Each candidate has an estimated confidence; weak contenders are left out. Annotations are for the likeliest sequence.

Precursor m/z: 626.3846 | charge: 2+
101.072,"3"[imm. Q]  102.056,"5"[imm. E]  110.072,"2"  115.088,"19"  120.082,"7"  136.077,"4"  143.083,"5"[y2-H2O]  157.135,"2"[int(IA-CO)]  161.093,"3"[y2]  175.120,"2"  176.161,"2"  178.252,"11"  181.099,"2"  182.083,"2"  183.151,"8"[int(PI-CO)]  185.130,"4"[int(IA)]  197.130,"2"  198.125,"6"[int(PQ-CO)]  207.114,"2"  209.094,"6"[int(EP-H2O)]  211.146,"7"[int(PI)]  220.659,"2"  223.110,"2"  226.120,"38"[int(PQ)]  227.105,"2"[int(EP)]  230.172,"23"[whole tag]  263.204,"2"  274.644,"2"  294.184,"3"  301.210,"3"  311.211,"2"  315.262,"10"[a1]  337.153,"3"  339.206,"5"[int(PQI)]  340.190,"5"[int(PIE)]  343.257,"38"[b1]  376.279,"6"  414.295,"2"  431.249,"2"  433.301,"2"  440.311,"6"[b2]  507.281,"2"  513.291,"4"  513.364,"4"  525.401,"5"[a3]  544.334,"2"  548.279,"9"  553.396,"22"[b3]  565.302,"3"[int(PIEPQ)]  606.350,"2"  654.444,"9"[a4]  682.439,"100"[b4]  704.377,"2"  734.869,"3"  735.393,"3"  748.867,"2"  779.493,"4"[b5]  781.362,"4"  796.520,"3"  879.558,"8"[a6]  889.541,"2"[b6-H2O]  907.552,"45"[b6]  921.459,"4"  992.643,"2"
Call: (+229.16)-LPIEPQIAAA, high
Molecular formula: C55[13C]4H99N12[15N]O16
Calculated mass: 1250.7437 Da
Mass error: +8.7 ppm
Explained intensity: 74%
From protein: Iron-sulfur cluster carrier protein (Dhaf_1985, B8FRB0)
Species: Desulfitobacterium hafniense
Termini: one end was not made by the enzyme
Order not fixed by the main ion series: I7-A8

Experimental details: Material from Desulfitobacterium hafniense DCB-2 was analysed. Sample details: strain: DCB-2; material: cells; extract: OFF-Gel peptide fraction; fraction: 01. Digestion: trypsin. Instrument used: Orbitrap Fusion Lumos. Fragmentation used: HCD.